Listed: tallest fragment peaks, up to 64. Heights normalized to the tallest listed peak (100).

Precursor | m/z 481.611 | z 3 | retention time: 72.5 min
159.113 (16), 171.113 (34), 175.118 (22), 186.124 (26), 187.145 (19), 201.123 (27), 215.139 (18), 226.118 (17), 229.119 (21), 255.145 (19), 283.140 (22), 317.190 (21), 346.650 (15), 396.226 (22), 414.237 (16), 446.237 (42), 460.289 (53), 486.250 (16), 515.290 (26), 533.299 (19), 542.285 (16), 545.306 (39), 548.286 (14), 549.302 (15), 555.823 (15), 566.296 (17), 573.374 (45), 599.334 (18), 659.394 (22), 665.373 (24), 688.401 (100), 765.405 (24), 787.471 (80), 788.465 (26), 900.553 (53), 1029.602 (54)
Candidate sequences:
#1 LGGSVELVDIGKQK | near certain, 99%
PTMs: none; Calculated mass: 1441.8140 Da; Explained intensity: 54%; Bonds covered: 8 of 13; From protein: Cytosolic non-specific dipeptidase (Cndp2, Q9D1A2); Protein positions: 55-68; Taxon: Mus musculus
Ions assigned: 460.289 = y4; 573.374 = y5; 688.401 = y6; 787.471 = y7; 900.553 = y8; 1029.602 = y9; 665.373 = y13++; 171.113 = b2; 414.237 = b5; 396.226 = b5-H2O; 186.124 = internal-GK; 201.123 = internal-VE-CO; 229.119 = internal-VE

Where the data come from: Sampled organism(s): Mus musculus. The protein sample was treated with trypsin for digestion. The mass spectrometer used was Orbitrap Exploris 480, with HCD as the fragmentation method.